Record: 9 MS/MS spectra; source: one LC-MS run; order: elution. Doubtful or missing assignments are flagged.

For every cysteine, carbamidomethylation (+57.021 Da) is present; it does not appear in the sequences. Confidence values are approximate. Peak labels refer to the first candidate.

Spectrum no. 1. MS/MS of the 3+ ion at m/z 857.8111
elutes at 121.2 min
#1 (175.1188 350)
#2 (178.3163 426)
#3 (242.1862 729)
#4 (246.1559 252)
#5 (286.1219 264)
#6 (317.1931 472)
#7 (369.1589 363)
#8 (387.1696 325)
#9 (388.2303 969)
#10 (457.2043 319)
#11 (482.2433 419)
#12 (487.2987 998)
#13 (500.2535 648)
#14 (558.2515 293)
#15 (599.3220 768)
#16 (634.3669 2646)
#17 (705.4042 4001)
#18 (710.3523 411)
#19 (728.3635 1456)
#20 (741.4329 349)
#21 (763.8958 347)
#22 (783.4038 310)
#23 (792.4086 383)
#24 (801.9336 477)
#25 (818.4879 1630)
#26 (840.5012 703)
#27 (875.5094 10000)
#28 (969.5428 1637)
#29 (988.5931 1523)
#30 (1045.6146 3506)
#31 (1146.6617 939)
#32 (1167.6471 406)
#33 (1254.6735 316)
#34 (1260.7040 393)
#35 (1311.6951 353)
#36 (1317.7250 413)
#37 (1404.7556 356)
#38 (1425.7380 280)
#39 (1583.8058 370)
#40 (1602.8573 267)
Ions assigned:
y1+ +R: 175.1188
y2+ +A: 246.1559
y3+ +A: 317.1931
y4+ +A: 388.2303
y5+ +V: 487.2987
y6+ +F: 634.3669
y7+ +A: 705.4042
y8+ +L: 818.4879
y9+ +G: 875.5094
y10+ +I: 988.5931
y11+ +G: 1045.6146
y12+ +T: 1146.6617
y13+ +N: 1260.7040
y14+ +G: 1317.7250
y15+ +S: 1404.7556
y17+ +PT: 1602.8573
y17++: 801.9336
b2+ +LK: 242.1862
b7+: 741.4329
b8+ +V: 840.5012
b9+ +E: 969.5428
b11+ +PT: 1167.6471
b12+ +S: 1254.6735
b13+ +G: 1311.6951
b14+ +N: 1425.7380
b15++ +T: 763.8958
b16+ +G: 1583.8058
b16++: 792.4086
b16-H2O++: 783.4038
internal-PGM: 286.1219
internal-PGMT: 387.1696
internal-PTSGN: 457.2043
internal-PGMTI: 500.2535
internal-PTSGNT: 558.2515
internal-PGMTIV: 599.3220
Proposed peptides:
  LKPGMTIVEPTSGNTGIGLAFVAAAR (0.85)
  LKPGMTLVEPTSGNTGIGLAFVAAAR (0.05)

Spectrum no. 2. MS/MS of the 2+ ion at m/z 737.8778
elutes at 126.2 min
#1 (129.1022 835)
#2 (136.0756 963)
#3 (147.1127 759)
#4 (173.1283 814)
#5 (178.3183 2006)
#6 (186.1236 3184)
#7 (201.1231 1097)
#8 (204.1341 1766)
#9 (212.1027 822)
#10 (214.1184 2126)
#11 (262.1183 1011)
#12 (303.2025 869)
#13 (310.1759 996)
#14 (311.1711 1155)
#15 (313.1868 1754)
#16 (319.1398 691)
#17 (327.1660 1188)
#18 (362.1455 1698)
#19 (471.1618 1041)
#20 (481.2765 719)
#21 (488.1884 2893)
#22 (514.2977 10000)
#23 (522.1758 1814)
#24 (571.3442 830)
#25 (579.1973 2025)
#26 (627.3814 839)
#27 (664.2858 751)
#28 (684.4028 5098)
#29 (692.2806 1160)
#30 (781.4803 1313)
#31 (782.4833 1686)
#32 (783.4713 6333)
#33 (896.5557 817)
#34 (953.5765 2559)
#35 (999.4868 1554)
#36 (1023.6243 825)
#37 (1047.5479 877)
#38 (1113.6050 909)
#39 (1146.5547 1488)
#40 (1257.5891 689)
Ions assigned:
y1+ +K: 147.1127
y2+ +G: 204.1341
y3+ +V: 303.2025
y5+ +PN: 514.2977
y6+ +L: 627.3814
y7+ +G: 684.4028
y8+ +V: 783.4713
y9+ +I: 896.5557
y10+ +G: 953.5765
y11+ +C: 1113.6050
b3+ +[Carbamyl]-GFN: 362.1455
b4+ +C: 522.1758
b5+ +G: 579.1973
b6+ +I: 692.2806
y1-H2O+: 129.1022
y2-H2O+: 186.1236
a6+: 664.2858
internal-PN: 212.1027
internal-NV: 214.1184
internal-FN: 262.1183
internal-PNV: 311.1711
Proposed peptides:
  [Carbamyl]-GFNCGIVGLPNVGK (0.90)

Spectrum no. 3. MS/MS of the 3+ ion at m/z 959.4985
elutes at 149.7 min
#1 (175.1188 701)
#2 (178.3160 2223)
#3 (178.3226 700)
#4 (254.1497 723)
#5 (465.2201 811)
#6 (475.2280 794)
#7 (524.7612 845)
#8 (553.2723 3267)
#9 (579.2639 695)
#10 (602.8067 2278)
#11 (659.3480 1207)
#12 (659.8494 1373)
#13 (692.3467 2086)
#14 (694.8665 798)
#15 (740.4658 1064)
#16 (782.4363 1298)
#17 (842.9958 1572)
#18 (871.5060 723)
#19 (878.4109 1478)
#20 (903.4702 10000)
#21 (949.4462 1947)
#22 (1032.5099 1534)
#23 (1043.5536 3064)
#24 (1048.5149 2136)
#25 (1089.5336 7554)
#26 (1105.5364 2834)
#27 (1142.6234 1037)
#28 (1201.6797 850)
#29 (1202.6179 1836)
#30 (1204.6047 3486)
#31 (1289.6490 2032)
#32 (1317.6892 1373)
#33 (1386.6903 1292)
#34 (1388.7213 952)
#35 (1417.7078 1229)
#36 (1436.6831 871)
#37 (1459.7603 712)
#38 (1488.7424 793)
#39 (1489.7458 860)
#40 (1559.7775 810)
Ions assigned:
y1+ +R: 175.1188
y8+: 903.4702
y9+ +E: 1032.5099
y10+ +G: 1089.5336
y11+ +I: 1202.6179
y12+ +S: 1289.6490
y13+ +Q: 1417.7078
y14+ +A: 1488.7424
y15+ +A: 1559.7775
b4+: 465.2201
b5+ +N: 579.2639
b6+ +I: 692.3467
b8+ +GE: 878.4109
b9+ +A: 949.4462
b9++: 475.2280
b10+ +V: 1048.5149
b10++: 524.7612
b11+ +G: 1105.5364
b11++: 553.2723
b12+ +V: 1204.6047
b12++: 602.8067
b13+ +I: 1317.6892
b13++: 659.3480
b14+ +A: 1388.7213
b14++: 694.8665
b15+ +A: 1459.7603
b13++ M+1: 659.8494
y14+ M+1: 1489.7458
Proposed peptides:
  [Carbamyl]-GHQVNIGEAVGVIAAQSIGEPGTQLTMR (0.75)

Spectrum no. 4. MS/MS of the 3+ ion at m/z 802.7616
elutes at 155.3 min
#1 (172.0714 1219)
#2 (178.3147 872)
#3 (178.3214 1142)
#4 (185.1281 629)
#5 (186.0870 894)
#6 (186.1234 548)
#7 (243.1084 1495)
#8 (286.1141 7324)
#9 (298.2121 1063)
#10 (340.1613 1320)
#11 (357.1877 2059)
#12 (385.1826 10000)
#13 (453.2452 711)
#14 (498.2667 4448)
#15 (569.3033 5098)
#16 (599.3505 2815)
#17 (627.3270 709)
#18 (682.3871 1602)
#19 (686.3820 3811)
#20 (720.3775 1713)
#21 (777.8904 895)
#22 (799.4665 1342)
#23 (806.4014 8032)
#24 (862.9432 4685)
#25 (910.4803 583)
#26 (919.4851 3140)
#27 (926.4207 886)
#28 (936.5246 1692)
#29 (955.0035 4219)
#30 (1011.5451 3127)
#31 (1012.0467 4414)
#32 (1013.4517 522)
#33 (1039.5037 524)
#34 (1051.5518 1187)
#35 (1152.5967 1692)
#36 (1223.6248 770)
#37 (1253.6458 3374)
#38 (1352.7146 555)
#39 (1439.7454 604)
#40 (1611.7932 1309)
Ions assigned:
y6+: 599.3505
y7+ +S: 686.3820
y8+ +I: 799.4665
y9+ +H: 936.5246
y10+ +D: 1051.5518
y11+ +T: 1152.5967
y12+ +T: 1253.6458
y12++: 627.3270
y13+ +V: 1352.7146
y14+ +S: 1439.7454
y14++: 720.3775
y15++ +D: 777.8904
y16+ +G: 1611.7932
y16++: 806.4014
y17++ +L: 862.9432
y18++ +L: 919.4851
y19++ +A: 955.0035
y20++ +L: 1011.5451
b2+ +[Carbamyl]-GA: 172.0714
b3+ +N: 286.1141
b4+ +V: 385.1826
b5+ +L: 498.2667
b6+ +A: 569.3033
b7+ +L: 682.3871
y18-H2O++: 910.4803
a4+: 357.1877
internal-LA: 185.1281
internal-AN: 186.0870
internal-AGN: 243.1084
internal-LAL: 298.2121
internal-PAGN: 340.1613
internal-PAGNI: 453.2452
y20++ M+1: 1012.0467
Proposed peptides:
  [Carbamyl]-GANVLALLGDSVTTDHISPAGNIK (0.90)

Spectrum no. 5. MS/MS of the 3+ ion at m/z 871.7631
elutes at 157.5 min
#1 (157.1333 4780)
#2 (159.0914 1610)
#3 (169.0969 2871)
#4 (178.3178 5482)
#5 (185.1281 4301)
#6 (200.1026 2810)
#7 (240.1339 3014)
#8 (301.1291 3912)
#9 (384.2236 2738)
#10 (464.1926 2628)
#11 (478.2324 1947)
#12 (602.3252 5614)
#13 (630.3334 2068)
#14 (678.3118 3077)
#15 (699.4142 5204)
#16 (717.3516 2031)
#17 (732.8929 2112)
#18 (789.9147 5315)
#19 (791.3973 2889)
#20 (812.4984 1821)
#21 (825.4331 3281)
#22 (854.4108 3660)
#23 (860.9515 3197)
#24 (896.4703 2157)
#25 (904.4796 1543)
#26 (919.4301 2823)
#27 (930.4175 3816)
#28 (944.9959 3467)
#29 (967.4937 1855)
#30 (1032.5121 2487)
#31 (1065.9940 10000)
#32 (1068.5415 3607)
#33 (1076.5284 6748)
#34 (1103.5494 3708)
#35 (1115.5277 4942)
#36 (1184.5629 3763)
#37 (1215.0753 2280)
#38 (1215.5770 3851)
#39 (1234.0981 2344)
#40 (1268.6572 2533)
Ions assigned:
y4+: 478.2324
y6+ +AE: 678.3118
y7+ +I: 791.3973
y8+ +I: 904.4796
y10+ +GD: 1076.5284
y18++: 930.4175
y21++ +GTI: 1065.9940
y22++ +V: 1115.5277
y24++ +AQ: 1215.0753
b2+ +AI: 185.1281
b4+ +AQ: 384.2236
a2+: 157.1333
y24++ M+1: 1215.5770
Proposed peptides:
  AIAQVGTISANSDSSIGDIIAEAMEK with a sodium ion in place of a proton (+21.982 Da); the site is not settled (0.40)

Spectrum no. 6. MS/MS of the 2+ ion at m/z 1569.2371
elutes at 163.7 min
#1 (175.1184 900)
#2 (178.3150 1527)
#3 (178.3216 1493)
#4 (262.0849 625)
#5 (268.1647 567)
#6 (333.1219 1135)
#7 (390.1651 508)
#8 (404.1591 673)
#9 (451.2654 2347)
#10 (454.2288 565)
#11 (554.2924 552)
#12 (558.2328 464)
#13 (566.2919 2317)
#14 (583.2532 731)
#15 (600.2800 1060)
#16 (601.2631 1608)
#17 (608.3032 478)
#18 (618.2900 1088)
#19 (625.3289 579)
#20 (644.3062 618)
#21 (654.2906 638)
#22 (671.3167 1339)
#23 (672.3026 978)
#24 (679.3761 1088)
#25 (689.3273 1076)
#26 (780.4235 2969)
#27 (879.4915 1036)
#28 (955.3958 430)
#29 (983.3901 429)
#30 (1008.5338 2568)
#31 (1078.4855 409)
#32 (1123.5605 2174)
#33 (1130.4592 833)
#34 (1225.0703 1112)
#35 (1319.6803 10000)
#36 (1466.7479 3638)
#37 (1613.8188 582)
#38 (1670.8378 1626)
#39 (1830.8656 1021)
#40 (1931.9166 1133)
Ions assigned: none made
Proposed peptides: none found

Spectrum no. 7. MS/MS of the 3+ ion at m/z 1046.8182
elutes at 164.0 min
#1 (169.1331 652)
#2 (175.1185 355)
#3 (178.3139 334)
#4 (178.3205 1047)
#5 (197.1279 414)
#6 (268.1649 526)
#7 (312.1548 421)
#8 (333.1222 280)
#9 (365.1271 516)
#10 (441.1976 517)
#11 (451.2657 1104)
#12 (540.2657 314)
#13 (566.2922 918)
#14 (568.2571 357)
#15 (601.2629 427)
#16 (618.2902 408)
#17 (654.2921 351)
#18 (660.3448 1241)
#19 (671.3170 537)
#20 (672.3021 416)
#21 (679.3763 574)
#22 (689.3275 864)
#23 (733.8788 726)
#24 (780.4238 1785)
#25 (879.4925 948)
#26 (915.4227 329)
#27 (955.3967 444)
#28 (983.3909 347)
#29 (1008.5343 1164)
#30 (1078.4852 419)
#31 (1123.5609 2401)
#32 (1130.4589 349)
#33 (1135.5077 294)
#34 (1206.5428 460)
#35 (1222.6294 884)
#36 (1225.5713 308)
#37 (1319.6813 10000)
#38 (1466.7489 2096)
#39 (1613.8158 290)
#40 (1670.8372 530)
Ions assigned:
y1+ +R: 175.1185
y3+ +YL: 451.2657
y4+ +D: 566.2922
y5+ +L: 679.3763
y6+ +T: 780.4238
y7+ +V: 879.4925
y8+ +E: 1008.5343
y9+ +D: 1123.5609
y10+ +V: 1222.6294
y11+ +P: 1319.6813
y11++: 660.3448
y12+ +F: 1466.7489
y12++: 733.8788
y13+ +F: 1613.8158
y14+ +G: 1670.8372
b6+: 618.2902
b7+ +A: 689.3275
b9+ +PE: 915.4227
b10+ +Y: 1078.4852
b11+ +G: 1135.5077
b12+ +A: 1206.5428
b3-H2O+: 268.1649
b6-NH3+: 601.2629
b7-H2O+: 671.3170
b7-NH3+: 672.3021
internal-PV-CO: 169.1331
internal-PV: 197.1279
internal-PVD: 312.1548
internal-ANM[Oxidation]: 333.1222
internal-CGF: 365.1271
internal-PVDE: 441.1976
internal-PVDEV: 540.2657
Proposed peptides:
  ATIANM[Oxidation]APEYGATCGFFPVDEVTLDYLR with an M+1 precursor (0.90)

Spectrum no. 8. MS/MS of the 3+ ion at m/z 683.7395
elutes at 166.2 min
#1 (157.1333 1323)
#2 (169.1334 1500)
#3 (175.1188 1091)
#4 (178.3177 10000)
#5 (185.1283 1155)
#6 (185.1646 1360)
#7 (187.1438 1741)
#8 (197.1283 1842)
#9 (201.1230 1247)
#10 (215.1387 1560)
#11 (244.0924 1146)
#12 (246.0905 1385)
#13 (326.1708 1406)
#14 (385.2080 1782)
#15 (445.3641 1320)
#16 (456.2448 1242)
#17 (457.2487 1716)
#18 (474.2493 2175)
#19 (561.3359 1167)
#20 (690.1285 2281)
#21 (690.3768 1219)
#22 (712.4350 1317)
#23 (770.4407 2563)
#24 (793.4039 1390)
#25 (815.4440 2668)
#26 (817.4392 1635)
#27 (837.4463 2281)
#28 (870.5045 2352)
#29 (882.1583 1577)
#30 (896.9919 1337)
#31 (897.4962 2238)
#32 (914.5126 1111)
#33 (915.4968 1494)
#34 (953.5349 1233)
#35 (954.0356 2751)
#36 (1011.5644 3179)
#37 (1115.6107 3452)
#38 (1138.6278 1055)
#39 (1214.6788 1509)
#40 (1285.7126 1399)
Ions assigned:
y1+ +R: 175.1188
y4+ +PMA: 474.2493
y7+ +EVI: 815.4440
y8+ +V: 914.5126
y9+ +P: 1011.5644
a2+: 185.1646
Proposed peptides:
  LVPVLGTFPLPVEVIPMAR with an M+1 precursor (0.90)

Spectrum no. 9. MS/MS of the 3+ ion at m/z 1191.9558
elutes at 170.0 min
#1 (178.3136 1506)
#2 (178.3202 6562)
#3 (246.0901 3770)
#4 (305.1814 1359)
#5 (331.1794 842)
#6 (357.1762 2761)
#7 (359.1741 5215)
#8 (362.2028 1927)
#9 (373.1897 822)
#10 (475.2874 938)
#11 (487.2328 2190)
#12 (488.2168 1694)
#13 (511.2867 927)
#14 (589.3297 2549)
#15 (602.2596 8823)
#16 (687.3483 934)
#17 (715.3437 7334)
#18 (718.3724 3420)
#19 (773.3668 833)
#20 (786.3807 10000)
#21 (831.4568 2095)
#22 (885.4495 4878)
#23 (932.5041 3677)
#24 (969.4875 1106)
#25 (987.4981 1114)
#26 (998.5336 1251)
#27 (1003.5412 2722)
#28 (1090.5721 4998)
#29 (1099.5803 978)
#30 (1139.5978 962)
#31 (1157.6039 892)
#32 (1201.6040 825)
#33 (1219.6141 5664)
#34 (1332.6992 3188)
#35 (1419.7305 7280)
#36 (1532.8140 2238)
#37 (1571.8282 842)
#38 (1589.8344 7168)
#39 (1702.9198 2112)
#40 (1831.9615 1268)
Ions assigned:
y3+ +SAK: 305.1814
y4+ +G: 362.2028
y5+ +L: 475.2874
y6+ +N: 589.3297
y7+ +E: 718.3724
y8+ +L: 831.4568
y9+ +T: 932.5041
y10+ +A: 1003.5412
y11+ +S: 1090.5721
y12+ +E: 1219.6141
y13+ +L: 1332.6992
y14+ +S: 1419.7305
y15+ +L: 1532.8140
y16+ +G: 1589.8344
y17+ +I: 1702.9198
y18+ +E: 1831.9615
b2+ +[Carbamyl]-AM: 246.0901
b3+ +L: 359.1741
b4+ +Q: 487.2328
b5+ +D: 602.2596
b6+ +I: 715.3437
b7+ +A: 786.3807
b8+ +V: 885.4495
b9+ +L: 998.5336
b10+ +T: 1099.5803
y12-H2O+: 1201.6040
y16-H2O+: 1571.8282
a3+: 331.1794
a6+: 687.3483
internal-LQD: 357.1762
internal-MLQ: 373.1897
internal-MLQD: 488.2168
Proposed peptides:
  [Carbamyl]-AMLQDIAVLTGGTVISEEIGLSLESATLENLGSAK (0.90)

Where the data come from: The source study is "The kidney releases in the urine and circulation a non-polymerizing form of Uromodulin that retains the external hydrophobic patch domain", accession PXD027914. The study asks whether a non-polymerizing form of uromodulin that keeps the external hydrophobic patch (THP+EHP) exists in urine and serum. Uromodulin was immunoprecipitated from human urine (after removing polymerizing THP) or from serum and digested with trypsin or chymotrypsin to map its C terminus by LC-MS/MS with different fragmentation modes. Protease: trypsin. Fragmentation = HCD.